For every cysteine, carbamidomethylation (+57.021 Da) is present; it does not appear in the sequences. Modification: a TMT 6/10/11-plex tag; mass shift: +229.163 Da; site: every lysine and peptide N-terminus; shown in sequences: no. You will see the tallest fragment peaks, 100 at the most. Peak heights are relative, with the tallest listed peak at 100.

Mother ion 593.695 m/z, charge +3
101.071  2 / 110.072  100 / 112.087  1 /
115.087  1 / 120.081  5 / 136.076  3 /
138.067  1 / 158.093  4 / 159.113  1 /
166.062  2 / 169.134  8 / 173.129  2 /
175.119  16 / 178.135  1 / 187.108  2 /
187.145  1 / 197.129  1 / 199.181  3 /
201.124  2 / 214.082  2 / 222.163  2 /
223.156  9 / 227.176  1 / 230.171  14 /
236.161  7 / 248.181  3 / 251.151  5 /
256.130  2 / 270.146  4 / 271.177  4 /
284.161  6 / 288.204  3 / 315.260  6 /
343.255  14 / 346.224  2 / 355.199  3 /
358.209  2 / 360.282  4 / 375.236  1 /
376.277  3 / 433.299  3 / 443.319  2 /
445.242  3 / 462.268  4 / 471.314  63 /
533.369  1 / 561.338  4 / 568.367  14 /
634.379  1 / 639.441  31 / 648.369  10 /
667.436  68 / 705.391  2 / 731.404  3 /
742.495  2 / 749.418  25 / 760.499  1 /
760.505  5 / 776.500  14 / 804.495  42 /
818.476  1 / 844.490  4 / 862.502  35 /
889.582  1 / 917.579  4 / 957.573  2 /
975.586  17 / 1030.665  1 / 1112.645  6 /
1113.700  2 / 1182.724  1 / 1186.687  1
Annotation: y1 = 175.119, y2 = 288.204, y3 = 375.236, y4 = 462.268, y5 = 561.338, y6 = 648.369, y7 = 749.418, y8 = 862.502, y9 = 975.586, y10 = 1112.645, b1 = 343.255, b2 = 471.314, b3 = 568.367, b4 = 667.436, b5 = 804.495, b6 = 917.579, b7 = 1030.665, y1-NH3 = 158.093, y2-NH3 = 271.177, y3-NH3 = 358.209, y4-NH3 = 445.242, y7-H2O = 731.404, y8-H2O = 844.490, y9-H2O = 957.573, b8-H2O = 1113.700, a1 = 315.260, a2 = 443.319, a4 = 639.441, a5 = 776.500, a6 = 889.582, int. SV-CO = 159.113, int. PV-CO = 169.134, int. SL-CO = 173.129, int. SV = 187.108, int. PV = 197.129, int. IL-CO = 199.181, int. SL = 201.124, int. HI-CO = 223.156, int. IL = 227.176, int. HI = 251.151, imm. Q = 101.071, imm. H = 110.072, imm. R-NH3 = 112.087, cleaved tag = 230.171
Potential peptides:
* IQPVHILTSVSSLR	99%
Mods: only the fixed ones | Formula: C77[13C]4H140N21[15N]O22 | Monoisotopic mass: 1778.0617 Da | Matched intensity: 89% | From protein: Histone-lysine N-methyltransferase EZH2 (EZH2, Q15910) | Protein positions: 65-78 | Species: Homo sapiens | Measured neutral mass: 1778.063 Da | Order not shown by the fragments: none

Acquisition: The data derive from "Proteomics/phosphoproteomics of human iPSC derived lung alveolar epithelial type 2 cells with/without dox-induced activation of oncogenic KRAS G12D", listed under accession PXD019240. The sample was taken from Homo sapiens. Digestion: trypsin. Spectra from Q Exactive HF-X. The peak lists were processed by MaxQuant, which moves fragments of known charge to their 1+ m/z.